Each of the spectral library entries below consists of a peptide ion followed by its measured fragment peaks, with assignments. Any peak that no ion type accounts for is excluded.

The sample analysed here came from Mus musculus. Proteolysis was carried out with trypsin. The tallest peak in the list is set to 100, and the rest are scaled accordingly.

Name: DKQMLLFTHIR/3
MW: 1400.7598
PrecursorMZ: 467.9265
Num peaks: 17
104.054 13 Imm-M
110.071 41 Imm-H
120.081 100 Imm-F
175.119 28 y1
213.135 19 y3^2+
217.137 19 ML-CO internal
226.119 31 b2-H2O
245.131 14 ML internal
288.204 13 y2
372.184 13 b3
373.189 19 QML internal
425.261 46 y3
503.232 15 b4
526.310 77 y4
616.310 17 b5
673.380 76 y5
786.459 22 y6
Confidence in the match: very strong, 98%

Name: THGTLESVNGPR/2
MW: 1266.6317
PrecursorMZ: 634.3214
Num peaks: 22
110.072 16 Imm-H
167.093 21 HG-CO internal
175.119 11 y1
187.144 5 TL-CO internal
195.088 48 HG internal
211.120 13 a2
215.139 4 TL internal
221.103 5 b2-H2O
239.113 91 b2
296.135 16 b3
330.166 11 LES internal
379.171 5 b4-H2O
542.306 6 y5
574.795 8 y11-H2O^2+
583.801 24 y11^2+
625.321 9 parent-H2O^2+
629.342 9 y6
758.374 17 y7
871.466 18 y8
972.509 10 y9
1012.512 5 y10-NH3
1029.531 100 y10
Confidence in the match: very strong, 99%